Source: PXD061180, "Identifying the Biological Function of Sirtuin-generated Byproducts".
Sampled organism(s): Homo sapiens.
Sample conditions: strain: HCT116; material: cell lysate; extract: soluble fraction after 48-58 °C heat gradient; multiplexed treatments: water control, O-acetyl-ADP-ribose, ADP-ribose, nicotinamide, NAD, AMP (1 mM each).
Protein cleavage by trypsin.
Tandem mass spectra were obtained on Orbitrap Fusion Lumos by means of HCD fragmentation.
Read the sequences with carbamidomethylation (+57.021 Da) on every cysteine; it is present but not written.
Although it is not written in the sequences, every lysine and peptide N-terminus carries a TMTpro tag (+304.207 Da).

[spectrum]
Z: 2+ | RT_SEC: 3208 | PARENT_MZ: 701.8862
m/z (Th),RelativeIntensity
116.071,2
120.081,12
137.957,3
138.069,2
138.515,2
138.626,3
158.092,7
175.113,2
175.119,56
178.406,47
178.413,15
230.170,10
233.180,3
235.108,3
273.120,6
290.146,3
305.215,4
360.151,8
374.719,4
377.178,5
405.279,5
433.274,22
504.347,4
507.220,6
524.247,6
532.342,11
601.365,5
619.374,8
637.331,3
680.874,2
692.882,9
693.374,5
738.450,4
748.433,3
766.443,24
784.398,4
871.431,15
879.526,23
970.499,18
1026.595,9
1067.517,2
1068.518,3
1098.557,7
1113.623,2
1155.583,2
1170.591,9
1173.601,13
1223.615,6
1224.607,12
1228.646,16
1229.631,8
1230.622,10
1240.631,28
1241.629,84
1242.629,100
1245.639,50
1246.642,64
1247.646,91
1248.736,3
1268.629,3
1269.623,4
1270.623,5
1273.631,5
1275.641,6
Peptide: QVSFLFSDR
Conf.: high, 99%
Close rivals: nothing close
Elemental formula: C58[13C]7H100N14[15N]2O18 | Explained intensity: 33% | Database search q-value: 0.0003
Marked peaks: 175.119 (y1+), 766.443 (b4+), 879.526 (b5+), 433.274 (b1+), 970.499 (y8+), 1228.646 (b8+), 871.431 (y7+), 120.081 (Imm-F), 532.342 (b2+), 1026.595 (b6+), 692.882 (p-H2O++), 360.151 (y3-NH3+), 619.374 (b3+), 158.092 (y1-NH3+), 273.120 (y2-NH3+), 524.247 (y4+), 507.220 (y4-NH3+), 405.279 (a1+), 601.365 (b3-H2O+), 693.374 (p-NH3++), 377.178 (y3+), 305.215 (cleaved tag), 784.398 (y6+), 504.347 (a2+), 738.450 (a4+), 637.331 (y5+), 290.146 (y2+), 748.433 (b4-H2O+), 1113.623 (b7+)